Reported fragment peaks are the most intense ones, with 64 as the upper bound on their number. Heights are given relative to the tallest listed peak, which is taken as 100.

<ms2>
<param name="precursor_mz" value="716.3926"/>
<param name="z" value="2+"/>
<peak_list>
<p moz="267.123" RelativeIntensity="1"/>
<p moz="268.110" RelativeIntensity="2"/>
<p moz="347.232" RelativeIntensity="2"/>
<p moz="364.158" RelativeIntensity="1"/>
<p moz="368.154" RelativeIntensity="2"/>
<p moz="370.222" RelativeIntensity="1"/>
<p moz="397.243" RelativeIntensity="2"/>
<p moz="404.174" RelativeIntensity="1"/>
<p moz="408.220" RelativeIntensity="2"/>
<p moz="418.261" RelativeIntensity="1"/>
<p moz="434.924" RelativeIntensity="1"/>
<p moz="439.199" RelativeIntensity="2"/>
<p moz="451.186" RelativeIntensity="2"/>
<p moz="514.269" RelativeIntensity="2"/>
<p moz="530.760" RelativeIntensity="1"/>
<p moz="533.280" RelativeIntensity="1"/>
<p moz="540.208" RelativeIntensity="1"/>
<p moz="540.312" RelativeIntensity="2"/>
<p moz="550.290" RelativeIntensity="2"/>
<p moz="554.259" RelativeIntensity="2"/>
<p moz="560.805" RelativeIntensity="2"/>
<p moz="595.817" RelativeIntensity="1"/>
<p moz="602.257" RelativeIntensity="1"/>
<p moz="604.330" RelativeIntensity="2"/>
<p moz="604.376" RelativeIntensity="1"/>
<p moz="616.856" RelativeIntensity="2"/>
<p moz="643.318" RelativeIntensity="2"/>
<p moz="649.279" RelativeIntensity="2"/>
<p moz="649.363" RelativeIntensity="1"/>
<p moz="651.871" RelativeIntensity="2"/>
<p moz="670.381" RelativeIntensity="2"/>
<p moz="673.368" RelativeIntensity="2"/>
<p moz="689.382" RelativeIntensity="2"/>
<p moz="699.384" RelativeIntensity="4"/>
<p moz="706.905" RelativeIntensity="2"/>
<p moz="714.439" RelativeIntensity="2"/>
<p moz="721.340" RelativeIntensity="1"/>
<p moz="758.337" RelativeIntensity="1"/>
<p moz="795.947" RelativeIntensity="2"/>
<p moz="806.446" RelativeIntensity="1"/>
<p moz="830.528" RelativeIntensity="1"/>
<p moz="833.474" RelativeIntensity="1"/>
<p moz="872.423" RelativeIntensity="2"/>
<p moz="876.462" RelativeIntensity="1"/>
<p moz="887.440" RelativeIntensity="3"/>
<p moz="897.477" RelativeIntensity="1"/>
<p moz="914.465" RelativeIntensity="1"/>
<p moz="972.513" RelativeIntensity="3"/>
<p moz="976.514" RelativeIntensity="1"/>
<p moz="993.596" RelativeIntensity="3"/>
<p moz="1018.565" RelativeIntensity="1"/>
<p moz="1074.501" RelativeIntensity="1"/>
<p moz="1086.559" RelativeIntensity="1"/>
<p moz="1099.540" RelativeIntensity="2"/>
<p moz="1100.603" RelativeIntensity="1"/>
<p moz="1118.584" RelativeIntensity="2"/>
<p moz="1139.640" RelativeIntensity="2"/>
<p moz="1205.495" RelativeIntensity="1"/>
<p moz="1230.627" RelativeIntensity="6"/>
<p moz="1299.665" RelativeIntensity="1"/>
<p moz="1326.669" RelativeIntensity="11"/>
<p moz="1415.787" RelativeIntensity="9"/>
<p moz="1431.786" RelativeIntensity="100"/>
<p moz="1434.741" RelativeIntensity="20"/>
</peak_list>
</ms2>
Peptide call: EHTAYLIK[Carboxymethyl]ALSK 0.40
Observed mass: 1430.771 Da
Identified fragments: 1431.786 precursor, 993.596 y8, 439.199 b4, 368.154 b3, 347.232 y3, 651.871 y11++, 830.528 y7, 602.257 b5, 604.376 y5, 418.261 y4

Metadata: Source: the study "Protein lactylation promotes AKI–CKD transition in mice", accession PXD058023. Sampled organism(s): Mus musculus. The sample: material: kidney. Protease: trypsin. The spectra were recorded on timsTOF Pro. Note that fragments of known charge are reported as if singly charged.